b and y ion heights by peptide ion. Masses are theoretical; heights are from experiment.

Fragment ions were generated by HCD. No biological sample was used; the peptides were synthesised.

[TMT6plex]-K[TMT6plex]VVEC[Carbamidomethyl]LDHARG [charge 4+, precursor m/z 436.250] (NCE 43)
220.6219 23 y4(2+)
232.1404 12 y2
278.1353 5 y5(2+)
294.2177 49 b1(2+)
303.1775 62 y3
343.7519 100 b2(2+)
393.2861 99 b3(2+)
440.2365 100 y4
457.8074 90 b4(2+)
537.8228 12 b5(2+)
555.2634 30 y5
587.4281 8 b1
651.8782 3 b7(2+)
668.3475 5 y6
686.4965 2 b2
785.5649 2 b3
828.3781 4 y7
914.6075 2 b4
957.4207 2 y8

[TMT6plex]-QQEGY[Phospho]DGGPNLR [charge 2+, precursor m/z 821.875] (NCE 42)
175.1190 39 y1
288.2030 12 y2
358.2288 47 b1
402.2459 1 y3
486.2874 20 b2
499.2987 14 y4
556.3202 12 y5
613.3416 100 y6
615.3300 17 b3
672.3514 14 b4
728.3686 4 y7
915.3811 3 b5
1028.4197 5 y9
1030.4081 10 b6
1087.4294 5 b7
1144.4509 11 b8
1355.5466 1 b10

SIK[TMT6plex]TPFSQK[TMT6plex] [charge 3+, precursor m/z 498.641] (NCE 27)
201.1234 20 b2
279.6943 21 b3(2+)
296.1868 9 y3(2+)
330.2181 15 b4(2+)
376.2757 88 y1
378.7445 13 b5(2+)
418.2474 100 y5(2+)
452.2787 22 b6(2+)
468.7712 39 y6(2+)
495.7947 10 b7(2+)
504.3343 37 y2
558.3813 45 b3
559.8240 9 b8(2+)
591.3663 94 y3
647.4002 39 y7(2+)
659.4290 61 b4
738.4348 24 y4
835.4875 64 y5